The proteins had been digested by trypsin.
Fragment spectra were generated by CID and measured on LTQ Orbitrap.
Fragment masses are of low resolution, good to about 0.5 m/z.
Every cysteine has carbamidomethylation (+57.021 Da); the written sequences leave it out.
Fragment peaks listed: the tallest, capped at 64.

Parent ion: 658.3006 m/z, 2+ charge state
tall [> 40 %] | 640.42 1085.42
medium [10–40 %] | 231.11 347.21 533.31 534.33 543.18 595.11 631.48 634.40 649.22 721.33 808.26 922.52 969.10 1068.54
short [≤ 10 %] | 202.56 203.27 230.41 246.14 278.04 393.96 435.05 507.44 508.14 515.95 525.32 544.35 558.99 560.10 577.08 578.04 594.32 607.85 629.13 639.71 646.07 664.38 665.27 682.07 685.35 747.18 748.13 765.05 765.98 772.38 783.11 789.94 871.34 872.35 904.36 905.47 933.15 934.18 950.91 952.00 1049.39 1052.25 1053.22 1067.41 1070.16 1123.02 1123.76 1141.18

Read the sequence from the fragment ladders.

A precursor at m/z 658.3006 with charge 2+ means a neutral mass of 1314.587 Da.

In the y series, reading runs from the C-terminus and begins at water plus a proton (19.018):
y2 246.14: +227.12 = tentatively A + R, or K/Q + V, or L/I + N, order unknown
y3 347.21: +101.07 = T
y4 533.31: +186.10 = W
y5 634.40: +101.09 = T
y6 721.33: +86.93 = S
y7 808.26: +86.93 = S
y8 922.52: +114.26 = N
y9 1085.42: +162.90 = Y
Interval from the last y ion to the full peptide (MH+): 230.17 = tentatively D + D, or E + T, or M + V, order unknown

b ions: N-terminus first, starting mass one proton (1.007):
b2 231.11: +230.10 = tentatively D + D, or E + T, or M + V, order unknown
b3 393.96: +162.85 = Y
b4 508.14: +114.18 = N
b5 595.11: +86.97 = S
b6 682.07: +86.96 = S
b7 783.11: +101.04 = T
b8 969.10: +185.99 = W
Delta (MH+ - H2O - last b): 328.48 = an unread stretch

Combined: {230.10}YNSSTWT{227.12}. These steps give only the mass of each gap.

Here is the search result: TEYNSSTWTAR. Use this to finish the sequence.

TE accounts for the 230.10 gap (calc. 230.090).
AR accounts for the 227.12 gap (calc. 227.138).
Peptide mass: 1314.584 Da (calculated).

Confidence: 99%
Peaks accounted for:
231.11 b2
246.14 y2
347.21 y3
393.96 b3
508.14 b4
533.31 y4
534.33 y9-H2O^2
543.18 y9^2
577.08 b5-H2O
595.11 b5
607.85 y10^2
634.40 y5
649.22 p-H2O^2
682.07 b6
721.33 y6
783.11 b7
808.26 y7
904.36 y8-H2O
922.52 y8
969.10 b8
1052.25 b9-H2O
1067.41 y9-H2O
1068.54 y9-NH3
1085.42 y9